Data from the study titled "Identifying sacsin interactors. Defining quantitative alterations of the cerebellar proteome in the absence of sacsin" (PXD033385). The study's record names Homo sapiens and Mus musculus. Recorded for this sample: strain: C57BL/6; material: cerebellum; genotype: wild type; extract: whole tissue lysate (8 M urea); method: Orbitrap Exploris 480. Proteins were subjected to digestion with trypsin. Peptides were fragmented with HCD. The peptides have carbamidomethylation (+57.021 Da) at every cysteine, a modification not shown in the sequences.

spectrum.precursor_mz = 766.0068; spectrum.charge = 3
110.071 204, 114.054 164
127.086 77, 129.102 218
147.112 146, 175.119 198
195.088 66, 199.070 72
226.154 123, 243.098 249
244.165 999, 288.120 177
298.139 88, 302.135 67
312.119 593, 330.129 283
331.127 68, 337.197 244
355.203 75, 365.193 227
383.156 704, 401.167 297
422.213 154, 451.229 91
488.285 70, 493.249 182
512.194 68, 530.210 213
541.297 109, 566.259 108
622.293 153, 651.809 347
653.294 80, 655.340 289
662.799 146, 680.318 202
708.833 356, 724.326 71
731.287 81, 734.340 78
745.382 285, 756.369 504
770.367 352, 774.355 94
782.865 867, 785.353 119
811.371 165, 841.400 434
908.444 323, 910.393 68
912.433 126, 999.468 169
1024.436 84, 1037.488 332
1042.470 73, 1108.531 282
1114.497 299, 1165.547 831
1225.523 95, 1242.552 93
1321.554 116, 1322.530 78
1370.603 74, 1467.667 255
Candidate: none found
Measured neutral mass: 2294.999 Da